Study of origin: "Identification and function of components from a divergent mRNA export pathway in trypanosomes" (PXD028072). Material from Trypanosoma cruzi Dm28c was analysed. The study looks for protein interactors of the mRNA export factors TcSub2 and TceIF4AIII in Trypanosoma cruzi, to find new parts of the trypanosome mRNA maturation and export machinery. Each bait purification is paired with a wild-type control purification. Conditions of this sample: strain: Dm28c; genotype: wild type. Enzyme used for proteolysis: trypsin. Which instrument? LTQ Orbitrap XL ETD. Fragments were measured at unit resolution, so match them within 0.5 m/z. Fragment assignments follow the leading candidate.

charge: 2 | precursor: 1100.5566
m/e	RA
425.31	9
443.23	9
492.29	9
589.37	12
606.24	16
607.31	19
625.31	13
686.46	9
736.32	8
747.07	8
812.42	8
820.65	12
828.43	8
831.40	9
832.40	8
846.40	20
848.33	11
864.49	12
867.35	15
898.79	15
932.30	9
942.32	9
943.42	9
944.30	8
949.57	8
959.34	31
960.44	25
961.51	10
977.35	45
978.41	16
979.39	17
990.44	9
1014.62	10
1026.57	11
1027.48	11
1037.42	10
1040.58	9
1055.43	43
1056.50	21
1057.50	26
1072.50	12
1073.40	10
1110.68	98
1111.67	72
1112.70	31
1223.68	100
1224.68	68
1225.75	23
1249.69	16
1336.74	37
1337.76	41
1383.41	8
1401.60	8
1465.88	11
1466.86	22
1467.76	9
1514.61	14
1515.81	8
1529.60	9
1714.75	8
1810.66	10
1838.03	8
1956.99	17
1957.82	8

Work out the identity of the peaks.
mz,ion
686.46,y6
1110.68,y10
1223.68,y11
1336.74,y12
1465.88,y13
1838.03,y16
1057.50,y18 2+
606.24,b5
977.35,b8
1401.60,b12
1514.61,b13
1714.75,b15
1956.99,b17
846.40,b7-H2O
959.34,b8-H2O
1072.50,b9-H2O
978.41,b8 isotope
1111.67,y10 isotope
1224.68,y11 isotope
1515.81,b13 isotope
1957.82,b17 isotope

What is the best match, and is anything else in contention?
SM(+15.99)QNEEEILPDVITVLEPK
ID confidence: high, 99%

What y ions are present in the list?
y6, y10, y11, y12, y13, y16 and y18.

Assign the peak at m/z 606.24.
m/z 606.24 is labelled b5, which refers to the first 5 residues (SMQNE), charge 1+.

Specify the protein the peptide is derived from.
40S ribosomal protein S3 (C3747_193g64, A0A2V2X1A2), residues 192 to 210.